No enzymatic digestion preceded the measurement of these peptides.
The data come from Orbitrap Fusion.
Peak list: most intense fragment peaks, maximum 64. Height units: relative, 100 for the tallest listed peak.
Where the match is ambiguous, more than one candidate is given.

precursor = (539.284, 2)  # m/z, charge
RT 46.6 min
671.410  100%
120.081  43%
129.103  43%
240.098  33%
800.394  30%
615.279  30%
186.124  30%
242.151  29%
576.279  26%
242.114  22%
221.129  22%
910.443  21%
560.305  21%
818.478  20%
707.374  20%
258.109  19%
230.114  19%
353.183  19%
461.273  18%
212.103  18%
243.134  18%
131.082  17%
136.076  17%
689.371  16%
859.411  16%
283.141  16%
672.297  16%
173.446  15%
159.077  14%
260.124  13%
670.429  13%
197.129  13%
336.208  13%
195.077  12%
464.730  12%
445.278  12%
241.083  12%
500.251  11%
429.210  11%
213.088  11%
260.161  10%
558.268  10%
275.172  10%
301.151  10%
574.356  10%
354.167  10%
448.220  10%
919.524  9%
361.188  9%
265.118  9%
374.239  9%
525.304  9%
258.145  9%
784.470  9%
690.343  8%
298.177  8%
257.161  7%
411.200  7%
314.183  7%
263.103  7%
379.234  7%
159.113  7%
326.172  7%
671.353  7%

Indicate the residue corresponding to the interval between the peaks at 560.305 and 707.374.
Observed 147.069, residue mass 147.068, matched to phenylalanine (F).

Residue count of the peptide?
Number of residues: 9.

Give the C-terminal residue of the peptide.
Leucine or isoleucine (L/I).

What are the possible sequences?
QEIFDGKQI
Chance of being right: 99%

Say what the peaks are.
260.161 (y2) | 445.278 (y4) | 560.305 (y5) | 707.374 (y6) | 258.109 (b2) | 242.151 (y2-H2O) | 243.134 (y2-NH3) | 690.343 (y6-NH3) | 240.098 (b2-H2O) | 241.083 (b2-NH3) | 353.183 (b3-H2O) | 354.167 (b3-NH3) | 500.251 (b4-H2O) | 615.279 (b5-H2O) | 672.297 (b6-H2O) | 800.394 (b7-H2O) | 464.730 (b8-H2O 2+) | 230.114 (a2) | 301.151 (DGK internal) | 314.183 (GKQ internal) | 429.210 (DGKQ internal) | 448.220 (FDGK internal) | 120.081 (F immonium)
Probable co-eluting peptide: SATFPLSVQK/2 at m/z 539.30, with 159.077 (b2) | 260.124 (b3) | 275.172 (y2) | 374.239 (y3) | 461.273 (y4) | 574.356 (y5) | 671.410 (y6) | 818.478 (y7) | 919.524 (y8)